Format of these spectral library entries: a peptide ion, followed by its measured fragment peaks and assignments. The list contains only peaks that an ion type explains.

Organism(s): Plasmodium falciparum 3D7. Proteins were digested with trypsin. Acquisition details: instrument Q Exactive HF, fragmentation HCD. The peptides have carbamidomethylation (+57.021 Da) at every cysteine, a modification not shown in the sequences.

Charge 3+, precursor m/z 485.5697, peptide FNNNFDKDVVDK
[120.081, 100.00] "imm. F"
[129.103, 24.69] "y1-H2O+"
[130.087, 11.63] "y1-NH3+"
[147.113, 16.24] "y1+"
[234.123, 2.15] "a2+"
[244.129, 3.84] "y2-H2O+"
[245.092, 2.88] "b2-NH3+"
[262.142, 12.95] "y2+"
[361.209, 4.92] "y3+"
[460.275, 3.80] "y4+"
[557.291, 1.77] "y5-H2O+"
[575.308, 4.52] "y5+"
[703.393, 1.51] "y6+"
[800.424, 1.43] "y7-H2O+"
[818.427, 3.84] "y7+"
[965.493, 2.53] "y8+"
Estimated confidence: 99%

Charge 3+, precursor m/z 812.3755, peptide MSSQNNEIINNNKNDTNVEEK
[191.085, 100.00] "a2+"
[198.087, 26.56] "internal SQ-H2O"
[201.069, 33.13] "b2-H2O+"
[216.098, 76.71] "internal SQ"
[219.080, 65.38] "b2+"
[228.134, 18.27] "internal IN"
[229.092, 54.05] "internal NN"
[244.092, 47.78] "internal NE"
[258.145, 88.43] "y2-H2O+"
[276.156, 74.02] "y2+"
[288.100, 44.95] "b3-H2O+"
[303.128, 18.97] "internal SSQ"
[306.111, 19.81] "b3+"
[357.177, 19.42] "internal NEI"
[358.135, 62.16] "internal NNE"
[387.186, 65.23] "y3-H2O+"
[405.196, 52.05] "y3+"
[709.831, 37.08] "y12++"
[719.351, 64.89] "y6+"
[766.372, 31.01] "y13++"
[834.386, 43.97] "y7+"
[948.425, 92.24] "y8+"
[1076.520, 26.59] "y9+"
[1190.568, 34.77] "y10+"
[1304.604, 33.86] "y11+"
[1401.641, 36.67] "y12-NH3+"
[1418.642, 69.97] "y12+"
[1531.705, 44.68] "y13+"
Estimated confidence: 99%

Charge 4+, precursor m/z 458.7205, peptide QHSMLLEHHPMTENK
[129.103, 100.00] "y1-H2O+"
[130.086, 31.57] "y1-NH3+"
[147.112, 41.22] "y1+"
[168.077, 15.42] "b3-H2O++"
[244.129, 11.87] "y2-NH3+"
[248.113, 21.76] "b2-H2O+"
[249.097, 50.55] "b2-NH3+"
[261.154, 34.67] "y2+"
[335.146, 28.55] "b3-H2O+"
[336.128, 54.66] "b3-NH3+"
[353.156, 16.25] "b3+"
[360.174, 12.49] "y6++"
[466.184, 20.72] "b4-H2O+"
[467.170, 25.87] "b4-NH3+"
[484.198, 11.55] "b4+"
[491.242, 30.44] "y4+"
[579.268, 13.89] "b5-H2O+"
[580.258, 11.94] "b5-NH3+"
[597.275, 12.35] "b5+"
[622.286, 15.21] "y5+"
[719.335, 53.64] "y6+"
[822.385, 12.53] "b7-NH3+"
Estimated confidence: 99%

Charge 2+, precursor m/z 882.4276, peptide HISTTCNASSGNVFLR
[175.119, 13.85] "y1+"
[223.155, 100.00] "a2+"
[251.150, 55.71] "b2+"
[320.170, 4.22] "b3-H2O+"
[338.185, 4.05] "b3+"
[435.274, 5.35] "y3+"
[792.429, 3.81] "y7+"
[879.464, 12.71] "y8+"
[950.499, 7.01] "y9+"
[1064.536, 10.66] "y10+"
[1224.576, 15.86] "y11+"
[1325.618, 13.78] "y12+"
[1426.655, 10.83] "y13+"
[1495.680, 7.98] "y14-H2O+"
[1513.704, 91.55] "y14+"
[1626.766, 9.47] "y15+"
Estimated confidence: 99%

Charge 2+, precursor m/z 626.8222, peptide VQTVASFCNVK
[101.071, 10.49] "imm. Q"
[120.081, 62.47] "imm. F"
[129.102, 54.69] "y1-H2O+"
[130.086, 21.47] "y1-NH3+"
[133.043, 9.84] "imm. C(cam)"
[147.113, 36.54] "y1+"
[200.139, 10.99] "a2+"
[211.108, 51.24] "b2-NH3+"
[228.134, 100.00] "b2+"
[240.133, 9.24] "internal VAS-H2O"
[258.143, 9.67] "internal VAS"
[311.172, 50.27] "b3-H2O+"
[312.157, 9.03] "b3-NH3+"
[329.180, 30.04] "b3+"
[360.223, 26.92] "y3+"
[410.243, 10.15] "b4-H2O+"
[503.226, 11.57] "y4-NH3+"
[520.257, 42.44] "y4+"
[667.323, 23.61] "y5+"
[736.340, 7.94] "y6-H2O+"
[754.354, 63.97] "y6+"
[825.392, 85.46] "y7+"
[924.461, 34.90] "y8+"
[1025.510, 64.81] "y9+"
Estimated confidence: 99%